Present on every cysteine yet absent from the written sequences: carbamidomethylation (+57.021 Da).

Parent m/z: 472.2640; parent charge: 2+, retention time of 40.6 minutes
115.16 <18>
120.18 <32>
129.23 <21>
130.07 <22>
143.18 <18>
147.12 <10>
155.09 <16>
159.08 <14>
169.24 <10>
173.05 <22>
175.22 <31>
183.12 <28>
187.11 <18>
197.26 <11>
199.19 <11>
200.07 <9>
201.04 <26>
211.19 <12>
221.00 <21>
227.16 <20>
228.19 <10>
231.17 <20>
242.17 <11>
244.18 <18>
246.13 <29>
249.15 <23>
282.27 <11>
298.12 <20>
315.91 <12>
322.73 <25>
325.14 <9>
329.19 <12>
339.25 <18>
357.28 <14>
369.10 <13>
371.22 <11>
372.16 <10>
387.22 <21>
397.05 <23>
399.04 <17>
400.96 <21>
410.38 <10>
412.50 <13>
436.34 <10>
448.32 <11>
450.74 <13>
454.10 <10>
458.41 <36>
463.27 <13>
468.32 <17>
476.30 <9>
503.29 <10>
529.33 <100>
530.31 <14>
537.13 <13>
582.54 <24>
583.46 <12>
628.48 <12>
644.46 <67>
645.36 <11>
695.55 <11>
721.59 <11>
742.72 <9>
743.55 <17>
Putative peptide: EADVAAVIR (very strong)
Chemical formula: C40H70N12O14
Monoisotopic mass: 942.5134 Da
Precursor error: +0.0 ppm
Observed mass: 942.513 Da
Annotated peaks: a2 = 173.05, y1 = 175.22, b2-H2O = 183.12, b2 = 201.04, b3-H2O = 298.12, y3 = 387.22, y4 = 458.41, p-H2O^2 = 463.27, y5 = 529.33, y5 iso1 = 530.31, y6 = 628.48, y7 = 743.55

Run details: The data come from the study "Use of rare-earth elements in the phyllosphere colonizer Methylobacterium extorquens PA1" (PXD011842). The origin of the sample is Methylorubrum extorquens PA1. Experimental condition: strain: PA1; material: bacterial cells; setting: in planta (Arabidopsis thaliana phyllosphere). Enzyme used for proteolysis: trypsin. Tandem mass spectra were obtained on Orbitrap Fusion by means of HCD fragmentation. Fragment tolerance: 0.5 m/z.